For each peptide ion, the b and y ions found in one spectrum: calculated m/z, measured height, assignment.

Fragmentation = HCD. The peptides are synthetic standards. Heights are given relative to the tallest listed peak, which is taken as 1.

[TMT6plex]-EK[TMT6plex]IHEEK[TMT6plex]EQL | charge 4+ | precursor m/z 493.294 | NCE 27
[132.10]=0.08 = y1
[260.16]=0.10 = y2
[322.88]=0.07 = b4^3
[365.89]=0.17 = b5^3
[408.90]=0.35 = b6^3
[415.28]=0.10 = b3^2
[483.81]=0.66 = b4^2
[502.78]=0.09 = y6^2
[527.99]=0.64 = b7^3
[548.33]=0.06 = b5^2
[571.00]=1.00 = b8^3
[613.69]=0.55 = b9^3
[746.46]=0.14 = y4

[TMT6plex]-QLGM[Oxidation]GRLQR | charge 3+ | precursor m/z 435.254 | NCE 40
[175.12]=0.55 = y1
[208.63]=0.01 = y3^2
[286.68]=0.05 = y4^2
[303.18]=0.17 = y2
[315.20]=0.29 = y5^2
[358.23]=1.00 = b1
[416.26]=0.34 = y3
[444.75]=0.02 = b6^2
[471.31]=0.20 = b2
[528.33]=0.40 = b3
[629.38]=0.02 = y5
[675.37]=0.01 = b4

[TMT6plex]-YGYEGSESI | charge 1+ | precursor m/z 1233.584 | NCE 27
[393.23]=0.52 = b1
[450.26]=0.26 = b2
[613.32]=0.48 = b3
[621.27]=0.06 = y6
[742.36]=1.00 = b4
[799.38]=0.28 = b5
[841.36]=0.07 = y8
[886.41]=0.40 = b6
[1015.46]=0.93 = b7
[1102.49]=0.59 = b8

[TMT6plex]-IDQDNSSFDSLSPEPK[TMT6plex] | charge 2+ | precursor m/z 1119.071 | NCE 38
[343.25]=0.12 = b1
[376.28]=0.10 = y1
[458.28]=0.36 = b2
[473.33]=1.00 = y2
[586.34]=0.05 = b3
[602.37]=0.03 = y3
[699.42]=0.29 = y4
[701.37]=0.25 = b4
[786.46]=0.13 = y5
[815.41]=0.09 = b5
[899.54]=0.01 = y6
[902.44]=0.06 = b6
[986.57]=0.07 = y7
[989.47]=0.05 = b7
[1101.60]=0.02 = y8
[1136.54]=0.02 = b8
[1251.57]=0.17 = b9
[1335.70]=0.02 = y10
[1338.60]=0.06 = b10
[1451.69]=0.03 = b11
[1538.72]=0.03 = b12

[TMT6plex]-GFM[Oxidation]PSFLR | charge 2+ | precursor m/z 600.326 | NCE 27
[175.12]=1.00 = y1
[287.19]=0.19 = b1
[288.20]=0.07 = y2
[434.26]=0.21 = b2
[435.27]=0.08 = y3
[581.30]=0.31 = b3
[619.36]=0.27 = y5
[765.38]=0.10 = b5
[766.39]=0.10 = y6
[912.45]=0.17 = b6
[913.46]=0.14 = y7
[1025.53]=0.17 = b7

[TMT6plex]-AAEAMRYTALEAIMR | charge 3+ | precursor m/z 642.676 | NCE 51
[175.12]=1.00 = y1
[301.21]=0.39 = b1
[306.16]=0.10 = y2
[372.24]=0.32 = b2
[419.24]=0.05 = y3
[430.24]=0.06 = b6^2
[490.28]=0.20 = y4
[501.29]=0.75 = b3
[562.29]=0.09 = b8^2
[572.32]=0.51 = b4
[597.81]=0.10 = b9^2
[619.32]=0.07 = y5
[654.35]=0.06 = b10^2
[703.36]=0.12 = b5
[718.87]=0.06 = b11^2
[732.41]=0.06 = y6
[803.44]=0.07 = y7
[904.49]=0.04 = y8
[1067.56]=0.03 = y9

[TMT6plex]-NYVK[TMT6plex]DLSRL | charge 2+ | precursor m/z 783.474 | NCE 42
[288.20]=0.05 = y2
[344.21]=0.53 = b1
[375.24]=0.66 = y3
[482.31]=0.04 = b4^2
[488.32]=1.00 = y4
[507.28]=0.40 = b2
[539.82]=0.47 = b5^2
[596.36]=0.08 = b6^2
[603.35]=0.08 = y5
[606.34]=0.28 = b3
[611.87]=0.03 = y8^2
[639.88]=0.06 = b7^2
[717.93]=0.08 = b8^2
[960.60]=0.04 = y6
[963.60]=0.05 = b4
[1059.67]=0.06 = y7
[1078.63]=0.26 = b5
[1222.74]=0.06 = y8

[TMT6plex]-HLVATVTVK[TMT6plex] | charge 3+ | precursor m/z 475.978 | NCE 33
[184.12]=0.01 = b1^2
[238.18]=0.02 = y2^2
[240.66]=0.07 = b2^2
[288.70]=0.02 = y3^2
[290.19]=0.22 = b3^2
[325.71]=0.29 = b4^2
[367.23]=1.00 = b1
[376.24]=0.10 = b5^2
[376.28]=0.70 = y1
[475.34]=0.60 = y2
[476.29]=0.04 = b7^2
[480.31]=0.40 = b2
[576.39]=0.85 = y3
[579.38]=0.25 = b3
[650.42]=0.21 = b4
[675.46]=0.12 = y4
[751.47]=0.14 = b5
[776.51]=0.04 = y5
[847.55]=0.03 = y6
[850.53]=0.02 = b6

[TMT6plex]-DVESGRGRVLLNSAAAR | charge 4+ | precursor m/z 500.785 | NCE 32
[175.12]=0.21 = y1
[246.16]=0.04 = y2
[295.16]=0.01 = y6^2
[317.19]=0.17 = y3
[345.20]=0.16 = b1
[362.87]=0.05 = b8^3
[388.23]=0.14 = y4
[395.89]=0.01 = b9^3
[433.58]=0.03 = b10^3
[437.24]=0.04 = b6^2
[444.27]=0.13 = b2
[447.60]=0.03 = y13^3
[471.28]=0.05 = b11^3
[475.26]=0.21 = y5
[476.61]=1.00 = y14^3
[509.29]=0.06 = b12^3
[519.63]=0.02 = y15^3
[538.30]=0.08 = b13^3
[552.65]=0.50 = y16^3
[561.98]=0.18 = b14^3
[564.34]=0.09 = y11^2
[573.31]=0.42 = b3
[585.66]=0.37 = b15^3
[589.31]=0.24 = y6
[609.34]=0.30 = b16^3
[660.34]=0.02 = b4
[702.39]=0.06 = y7
[706.41]=0.09 = b11^2
[815.47]=0.02 = y8
[877.99]=0.03 = b15^2
[914.54]=0.02 = y9

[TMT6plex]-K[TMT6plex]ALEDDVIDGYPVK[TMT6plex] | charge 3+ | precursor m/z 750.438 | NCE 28
[286.70]=0.43 = y3^2
[294.22]=0.02 = b1^2
[329.74]=0.02 = b2^2
[368.23]=0.05 = y4^2
[376.28]=0.26 = y1
[386.28]=0.05 = b3^2
[450.80]=0.08 = b4^2
[475.34]=0.08 = y2
[508.31]=0.29 = b5^2
[565.83]=0.83 = b6^2
[572.40]=1.00 = y3
[587.43]=0.01 = b1
[615.36]=0.53 = b7^2
[671.90]=0.26 = b8^2
[729.42]=0.30 = b9^2
[735.46]=0.04 = y4
[757.93]=0.26 = b10^2
[792.48]=0.11 = y5
[839.46]=0.17 = b11^2
[907.51]=0.08 = y6
[1020.59]=0.03 = y7

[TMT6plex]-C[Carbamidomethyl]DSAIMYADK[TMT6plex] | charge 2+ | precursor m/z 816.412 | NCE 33
[376.28]=1.00 = y1
[390.20]=0.19 = b1
[491.30]=0.21 = y2
[505.23]=0.58 = b2
[562.34]=0.25 = y3
[592.26]=0.16 = b3
[663.30]=0.45 = b4
[725.40]=0.26 = y4
[776.38]=0.49 = b5
[856.44]=0.31 = y5
[907.42]=0.33 = b6
[969.53]=0.13 = y6
[1040.56]=0.06 = y7
[1070.48]=0.14 = b7
[1127.60]=0.19 = y8
[1141.52]=0.09 = b8
[1242.62]=0.07 = y9
[1256.55]=0.28 = b9

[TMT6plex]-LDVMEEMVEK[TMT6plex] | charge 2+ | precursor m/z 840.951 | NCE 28
[343.25]=0.38 = b1
[376.28]=0.58 = y1
[458.28]=1.00 = b2
[505.32]=0.33 = y2
[557.35]=0.33 = b3
[604.39]=0.17 = y3
[688.39]=0.23 = b4
[735.43]=0.24 = y4
[817.43]=0.28 = b5
[864.47]=0.21 = y5
[946.48]=0.19 = b6
[993.51]=0.13 = y6
[1077.52]=0.12 = b7
[1124.55]=0.20 = y7
[1176.58]=0.13 = b8
[1223.62]=0.27 = y8
[1305.63]=0.14 = b9
[1338.65]=0.15 = y9